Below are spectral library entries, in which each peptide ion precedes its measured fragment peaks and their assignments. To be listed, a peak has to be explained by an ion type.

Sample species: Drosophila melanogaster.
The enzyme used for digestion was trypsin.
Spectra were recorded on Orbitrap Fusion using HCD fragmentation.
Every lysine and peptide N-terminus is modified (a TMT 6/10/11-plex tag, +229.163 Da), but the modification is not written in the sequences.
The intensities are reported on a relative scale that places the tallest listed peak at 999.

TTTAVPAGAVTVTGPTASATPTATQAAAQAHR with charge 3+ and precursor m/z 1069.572
175.119	48	y1
201.124	38	int. VT
226.119	156	int. PAG
297.156	115	int. PAGA
396.224	37	int. PAGAV
533.313	67	b3
576.355	34	a4
582.311	32	y5
604.351	368	b4
653.349	37	y6
675.424	76	a5
703.419	999	b5
724.386	48	y7
852.444	33	y8
871.509	72	b7
928.531	75	b8
953.492	51	y9
999.568	166	b9
1024.529	38	y10
1098.636	79	b10
1199.684	46	b11
1205.606	33	y12-NH3
1222.629	325	y12
1323.676	80	y13
1394.713	53	y14
1481.746	79	y15
1482.748	85	y15 M+1
1750.884	35	y18
1751.885	53	y18 M+1
Estimated confidence: confident

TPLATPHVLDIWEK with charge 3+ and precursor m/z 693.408
207.124	307	int. PH-CO
230.170	330	intact tag
235.119	239	int. PH
303.223	61	a1
331.217	208	b1
334.187	53	int. PHV
376.275	358	y1
465.273	73	b7-H2O²⁺
474.278	635	b7²⁺
505.318	330	y2
523.813	132	b8²⁺
541.354	180	b3
562.298	92	int. PHVLD
612.391	432	b4
637.868	260	b10²⁺
685.444	80	a5
691.397	553	y3
695.428	375	b5-H2O
713.439	999	b5
804.481	302	y4
919.508	341	y5
947.550	48	b7
1032.592	439	y6
1131.660	146	y7
Estimated confidence: confident

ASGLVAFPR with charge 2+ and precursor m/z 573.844
120.081	288	immonium F
158.092	71	y1-NH3
175.119	187	y1
230.170	667	intact tag
255.145	603	y2-NH3
272.171	236	y2
273.212	156	a1
301.207	188	b1
388.239	78	b2
402.213	125	y3-NH3
419.240	68	y3
445.260	143	b3
490.277	90	y4
530.349	138	a4
558.344	617	b4
589.345	70	y5
629.417	87	a5
657.413	720	b5
728.450	999	b6
759.451	117	y7
846.483	301	y8
847.524	100	a7
875.518	295	b7
Estimated confidence: confident

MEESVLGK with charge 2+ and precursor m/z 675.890
230.171	999	intact tag
333.216	186	a1
361.211	264	b1
376.277	244	y1
433.298	498	y2
462.259	111	a2
490.255	306	b2
546.383	426	y3
591.303	117	a3
619.298	309	b3
645.452	131	y4
666.886	91	prec-H2O²⁺
678.333	109	a4
688.319	55	b4-H2O
706.330	449	b4
732.484	246	y5
777.404	162	a5
787.388	91	b5-H2O
805.399	388	b5
861.527	155	y6
890.489	33	a6
918.484	253	b6
975.505	88	b7
990.570	157	y7
Estimated confidence: confident

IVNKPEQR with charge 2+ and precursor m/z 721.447
175.119	315	y1
230.170	999	intact tag
303.177	504	y2
315.259	273	a1
343.254	379	b1
442.322	151	b2
457.315	78	b4²⁺
512.246	60	y4-NH3
529.272	243	y4
556.365	138	b3
570.362	95	b6²⁺
712.934	648	prec-NH3²⁺
885.628	96	a4
886.531	81	y5
913.623	156	b4
983.545	82	y6-NH3
1000.573	187	y6
1082.614	86	y7-NH3
1099.641	418	y7
1111.721	65	a6
1139.717	163	b6
Estimated confidence: confident

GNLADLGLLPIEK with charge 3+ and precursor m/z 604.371
183.149	209	int. LP-CO
211.144	84	int. LP
230.169	305	intact tag
358.230	190	y4²⁺
376.274	800	y1
505.317	463	y2
514.317	136	b3
585.353	85	b4
618.401	225	y3
700.381	631	b5
715.453	919	y4
813.464	108	b6
870.486	999	b7
955.573	107	a8
983.570	333	b8
1096.652	69	b9
Estimated confidence: confident